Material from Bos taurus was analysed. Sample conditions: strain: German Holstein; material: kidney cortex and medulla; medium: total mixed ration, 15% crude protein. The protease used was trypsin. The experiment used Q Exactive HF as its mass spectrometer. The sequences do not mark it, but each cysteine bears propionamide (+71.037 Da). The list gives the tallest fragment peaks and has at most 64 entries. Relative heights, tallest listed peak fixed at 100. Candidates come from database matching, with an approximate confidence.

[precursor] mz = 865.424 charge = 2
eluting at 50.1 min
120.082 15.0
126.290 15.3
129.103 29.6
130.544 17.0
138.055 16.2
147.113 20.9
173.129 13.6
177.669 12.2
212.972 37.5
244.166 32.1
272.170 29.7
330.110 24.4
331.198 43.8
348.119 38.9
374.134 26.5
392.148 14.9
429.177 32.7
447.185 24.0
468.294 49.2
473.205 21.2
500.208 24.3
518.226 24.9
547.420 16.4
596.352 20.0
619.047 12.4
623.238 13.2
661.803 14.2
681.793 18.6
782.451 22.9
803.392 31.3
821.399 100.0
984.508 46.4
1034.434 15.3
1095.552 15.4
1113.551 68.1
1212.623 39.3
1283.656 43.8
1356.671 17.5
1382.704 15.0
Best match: EW[Dioxidation]VAVESDSVQPVPR 0.90
Modifications: dioxidation on W2
Molecular formula: C75H116N20O27
Calculated monoisotopic mass: 1728.8319 Da
Intensity explained: 48%
Backbone bonds with an ion: 9 of 14
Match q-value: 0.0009
Protein: Carnosine dipeptidase 1 (CNDP1, F1MWP9)
Position in protein: 55-69
Organism: Bos taurus
Precursor neutral mass: 1728.833 Da
Residues whose order the peaks leave open: E1-W2, S7-D8, S9-V10, P12-V13, P14-R15
Interpreted peaks:
m/z 272.17: y(2)
m/z 468.29: y(4)
m/z 596.35: y(5)
m/z 782.45: y(7)
m/z 984.51: y(9)
m/z 1113.55: y(10)
m/z 1212.62: y(11)
m/z 1283.66: y(12)
m/z 1382.70: y(13)
m/z 348.12: b(2)
m/z 447.19: b(3)
m/z 518.23: b(4)
m/z 1095.55: y(10)-H2O
m/z 330.11: b(2)-H2O
m/z 429.18: b(3)-H2O
m/z 500.21: b(4)-H2O